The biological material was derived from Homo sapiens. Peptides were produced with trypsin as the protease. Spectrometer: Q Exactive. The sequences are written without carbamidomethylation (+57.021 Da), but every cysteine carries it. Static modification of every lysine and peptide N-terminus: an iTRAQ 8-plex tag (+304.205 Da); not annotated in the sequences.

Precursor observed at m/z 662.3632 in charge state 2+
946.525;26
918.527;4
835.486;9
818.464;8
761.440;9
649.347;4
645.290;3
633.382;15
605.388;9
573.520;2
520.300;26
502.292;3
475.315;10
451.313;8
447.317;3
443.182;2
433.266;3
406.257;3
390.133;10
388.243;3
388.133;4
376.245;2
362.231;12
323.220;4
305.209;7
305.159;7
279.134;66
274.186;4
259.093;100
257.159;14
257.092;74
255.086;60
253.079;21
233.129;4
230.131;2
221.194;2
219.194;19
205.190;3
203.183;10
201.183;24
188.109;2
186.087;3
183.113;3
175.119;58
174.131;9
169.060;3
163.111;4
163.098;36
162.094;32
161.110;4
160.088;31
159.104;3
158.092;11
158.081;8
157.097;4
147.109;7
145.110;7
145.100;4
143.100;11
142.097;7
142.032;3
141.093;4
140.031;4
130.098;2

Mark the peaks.
279.13 y2 | 520.30 b2 | 946.53 b6 | 633.38 b3 | 605.39 a3 | 761.44 b4 | 818.46 b5 | 305.21 cleaved tag | 918.53 a6 | 406.26 b1 | 502.29 b2-H2O

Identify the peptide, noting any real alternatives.
TNIQGQVPY
Match probability: 0.99

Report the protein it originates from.
Nidogen-2 (NID2, Q14112), residues 646 to 654.

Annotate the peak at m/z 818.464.
The ion b5 accounts for m/z 818.464: the first 5 residues (TNIQG), charge 1+.

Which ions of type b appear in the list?
b1, b2, b3, b4, b5 and b6.

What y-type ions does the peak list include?
y2.